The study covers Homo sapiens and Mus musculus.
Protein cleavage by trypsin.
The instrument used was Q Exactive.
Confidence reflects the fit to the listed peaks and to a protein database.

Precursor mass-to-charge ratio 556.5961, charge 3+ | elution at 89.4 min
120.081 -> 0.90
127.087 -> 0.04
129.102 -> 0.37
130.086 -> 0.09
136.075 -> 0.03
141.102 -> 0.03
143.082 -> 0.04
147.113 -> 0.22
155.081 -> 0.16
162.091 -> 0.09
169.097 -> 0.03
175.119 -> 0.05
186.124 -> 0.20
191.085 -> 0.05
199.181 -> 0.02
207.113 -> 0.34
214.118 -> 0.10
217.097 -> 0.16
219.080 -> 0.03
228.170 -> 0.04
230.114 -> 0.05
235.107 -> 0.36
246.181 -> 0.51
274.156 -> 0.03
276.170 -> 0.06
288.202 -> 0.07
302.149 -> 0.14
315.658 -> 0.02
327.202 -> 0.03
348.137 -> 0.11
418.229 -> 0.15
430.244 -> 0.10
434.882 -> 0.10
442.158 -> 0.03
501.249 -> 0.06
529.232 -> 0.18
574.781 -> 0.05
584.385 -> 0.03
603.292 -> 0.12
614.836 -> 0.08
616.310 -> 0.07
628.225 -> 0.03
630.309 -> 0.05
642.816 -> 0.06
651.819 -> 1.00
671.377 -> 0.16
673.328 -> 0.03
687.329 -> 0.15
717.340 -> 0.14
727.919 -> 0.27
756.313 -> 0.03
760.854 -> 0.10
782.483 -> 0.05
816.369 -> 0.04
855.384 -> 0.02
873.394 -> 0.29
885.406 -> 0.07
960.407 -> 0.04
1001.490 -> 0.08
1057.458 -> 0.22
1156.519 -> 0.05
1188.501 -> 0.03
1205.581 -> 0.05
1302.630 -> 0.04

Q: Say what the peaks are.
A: [(147.11, "y1 +K"), (246.18, "y2 +V"), (418.23, "y4 +GD"), (630.31, "y6 +PD"), (315.66, "y6^2"), (687.33, "y7 +G"), (816.37, "y8 +E"), (873.39, "y9 +G"), (1001.49, "y10 +K"), (501.25, "y10^2"), (574.78, "y11^2 +F"), (1205.58, "y12 +G"), (603.29, "y12^2"), (1302.63, "y13 +P"), (651.82, "y13^2"), (434.88, "y13^3"), (717.34, "y14^2 +M"), (760.85, "y15^2 +S"), (235.11, "b2 +FS"), (129.10, "y1-H2O"), (130.09, "y1-NH3"), (228.17, "y2-H2O"), (855.38, "y9-H2O"), (642.82, "y13-H2O^2"), (217.10, "b2-H2O"), (348.14, "b3-H2O"), (207.11, "a2"), (127.09, "int. PG-CO"), (155.08, "int. PG"), (186.12, "int. KG"), (191.09, "int. SM-CO"), (219.08, "int. SM"), (276.17, "int. FK"), (302.15, "int. PGF"), (430.24, "int. PGFK"), (616.31, "int. PGFKGE"), (120.08, "immonium F")]

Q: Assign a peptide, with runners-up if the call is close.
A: FSMPGFKGEGPDGDVK (prob. 99%)